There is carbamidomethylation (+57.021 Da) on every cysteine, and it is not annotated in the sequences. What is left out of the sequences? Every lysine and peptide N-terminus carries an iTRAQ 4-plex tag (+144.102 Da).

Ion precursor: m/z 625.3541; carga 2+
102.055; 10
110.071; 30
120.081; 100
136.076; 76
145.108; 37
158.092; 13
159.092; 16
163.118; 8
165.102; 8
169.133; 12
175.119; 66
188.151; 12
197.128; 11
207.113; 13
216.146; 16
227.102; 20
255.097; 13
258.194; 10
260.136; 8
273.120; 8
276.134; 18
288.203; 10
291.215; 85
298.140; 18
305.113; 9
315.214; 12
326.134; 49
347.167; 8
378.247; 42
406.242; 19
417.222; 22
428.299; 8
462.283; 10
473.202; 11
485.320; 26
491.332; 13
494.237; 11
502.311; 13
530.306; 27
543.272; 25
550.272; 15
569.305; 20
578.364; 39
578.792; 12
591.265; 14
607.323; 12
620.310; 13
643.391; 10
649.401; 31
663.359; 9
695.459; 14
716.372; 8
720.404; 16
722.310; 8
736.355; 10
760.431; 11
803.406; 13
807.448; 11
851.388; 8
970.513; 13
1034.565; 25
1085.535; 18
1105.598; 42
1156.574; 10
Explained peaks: 175.12 -> y1 | 494.24 -> y4 | 607.32 -> y5 | 720.40 -> y6 | 1034.57 -> y9 | 216.15 -> b1 | 417.22 -> b3 | 530.31 -> b4 | 643.39 -> b5 | 158.09 -> y1-NH3 | 273.12 -> y2-NH3 | 188.15 -> a1 | 502.31 -> a4 | 120.08 -> imm F | 145.11 -> whole tag
Possible identities: {"ASNLLLGFDR": "confident"}
Chemical formula: C53[13C]3H92N15[15N]O16; Theoretical neutral mass: 1248.6948 Da; Error: -0.9 ppm; Protein's organism: Mus musculus; Neutral mass: 1248.694 Da; Order not shown by the fragments: S2-N3, G7-D9

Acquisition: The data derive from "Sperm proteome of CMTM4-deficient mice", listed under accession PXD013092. This one is from Mus musculus. The sample: material: sperm; itraq mix: Cmtm4 knockout and wild type. The digesting enzyme was trypsin. Run on Q Exactive.